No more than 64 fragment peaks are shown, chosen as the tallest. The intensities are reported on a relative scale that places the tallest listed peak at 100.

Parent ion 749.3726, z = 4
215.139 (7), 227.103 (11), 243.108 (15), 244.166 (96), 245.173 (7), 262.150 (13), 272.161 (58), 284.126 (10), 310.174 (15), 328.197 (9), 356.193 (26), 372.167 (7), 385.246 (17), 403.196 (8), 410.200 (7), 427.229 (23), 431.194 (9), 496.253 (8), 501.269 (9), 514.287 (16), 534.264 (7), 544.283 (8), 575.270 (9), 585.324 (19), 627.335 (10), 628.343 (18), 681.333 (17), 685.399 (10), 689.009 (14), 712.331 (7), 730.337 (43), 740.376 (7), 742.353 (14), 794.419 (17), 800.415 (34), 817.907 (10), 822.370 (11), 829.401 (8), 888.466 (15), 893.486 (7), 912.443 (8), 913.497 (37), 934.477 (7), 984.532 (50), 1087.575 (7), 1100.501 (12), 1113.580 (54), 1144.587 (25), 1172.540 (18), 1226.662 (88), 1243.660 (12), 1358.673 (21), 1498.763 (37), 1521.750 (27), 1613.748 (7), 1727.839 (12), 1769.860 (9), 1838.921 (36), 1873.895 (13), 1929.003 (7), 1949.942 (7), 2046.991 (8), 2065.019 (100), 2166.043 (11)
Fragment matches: y2 +YK = 310.174, y4 +SH = 534.264, y5 +F = 681.333, y6 +I = 794.419, y7 +V = 893.486, y9 +GH = 1087.575, y9²⁺ = 544.283, y10 +G = 1144.587, y11 +V = 1243.660, y12 +D = 1358.673, y13 +Y = 1521.750, y14²⁺ +L = 817.907, y16 +GF = 1838.921, y18 +PE = 2065.019, y18³⁺ = 689.009, y19 +T = 2166.043, b3 +(cam)-AGG = 243.108, b4 +L = 356.193, b5 +A = 427.229, b8 +STD = 730.337, b9 +V = 829.401, y17-H2O = 1949.942, y18-H2O = 2046.991, b6-H2O = 496.253, b8-H2O = 712.331, b10-H2O = 912.443, a4 = 328.197, internal-LAS = 272.161, internal-FSH = 372.167, internal-PEGF = 431.194
Interpretation: (cam)-AGGLASTDVTPEGFLYDVGGHVIFSHYK
Chance of being right: 0.70
Other contenders: something else [0.30]

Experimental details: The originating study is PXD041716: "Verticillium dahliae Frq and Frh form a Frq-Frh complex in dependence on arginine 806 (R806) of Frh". The sample was prepared from Verticillium dahliae JR2. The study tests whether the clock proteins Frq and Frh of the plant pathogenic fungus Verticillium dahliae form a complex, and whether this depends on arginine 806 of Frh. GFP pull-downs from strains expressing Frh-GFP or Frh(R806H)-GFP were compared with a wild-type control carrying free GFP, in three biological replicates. Recorded for this sample: strain: JR2; material: mycelium; medium: simulated xylem medium; time: 2 days; extract: GFP pull-down eluate. Digestion enzyme: trypsin. For these measurements the instrument was Q Exactive HF. The software merged each recognised isotope cluster into one peak at charge 1.